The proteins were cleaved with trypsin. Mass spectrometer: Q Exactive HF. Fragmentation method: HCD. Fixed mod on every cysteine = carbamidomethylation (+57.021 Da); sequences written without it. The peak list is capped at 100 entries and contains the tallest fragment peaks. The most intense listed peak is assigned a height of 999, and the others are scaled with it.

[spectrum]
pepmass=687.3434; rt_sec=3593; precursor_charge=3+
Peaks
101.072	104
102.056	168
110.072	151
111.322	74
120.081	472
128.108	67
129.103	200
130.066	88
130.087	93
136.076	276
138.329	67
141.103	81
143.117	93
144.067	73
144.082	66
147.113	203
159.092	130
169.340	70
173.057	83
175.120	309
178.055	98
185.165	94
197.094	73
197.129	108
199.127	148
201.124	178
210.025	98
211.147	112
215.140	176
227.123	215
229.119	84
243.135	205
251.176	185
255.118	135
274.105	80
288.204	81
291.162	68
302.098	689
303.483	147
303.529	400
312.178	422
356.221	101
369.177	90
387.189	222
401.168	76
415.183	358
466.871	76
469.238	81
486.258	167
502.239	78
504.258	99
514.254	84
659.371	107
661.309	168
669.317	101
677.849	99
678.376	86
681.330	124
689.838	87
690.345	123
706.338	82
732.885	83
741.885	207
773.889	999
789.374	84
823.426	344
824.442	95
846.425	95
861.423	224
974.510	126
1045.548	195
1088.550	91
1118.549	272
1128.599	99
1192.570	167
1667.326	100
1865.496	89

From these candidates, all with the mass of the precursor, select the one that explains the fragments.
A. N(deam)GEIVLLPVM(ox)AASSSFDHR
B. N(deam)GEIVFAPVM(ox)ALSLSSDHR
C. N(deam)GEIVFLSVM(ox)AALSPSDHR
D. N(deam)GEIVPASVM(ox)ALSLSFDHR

Answer: D

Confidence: probable
Matched peaks: 102.056 imm. E | 110.072 imm. H | 120.081 imm. F | 173.057 b(2)+ | 175.120 y(1)+ | 197.129 internal-VP | 201.124 internal-LS | 215.140 internal-EI-CO | 243.135 internal-EI | 274.105 a(3)+ | 302.098 b(3)+ | 312.178 y(2)+ | 387.189 a(4)+ | 415.183 b(4)+ | 486.258 a(5)+ | 514.254 b(5)+ | 661.309 y(5)+ | 681.330 parent-H2O+++ | 689.838 y(12)++ | 690.345 y(12)++ isotope | 773.889 y(14)++ | 823.426 y(15)++ | 861.423 y(7)+ | 974.510 y(8)+ | 1045.548 y(9)+ | 1192.570 y(10)+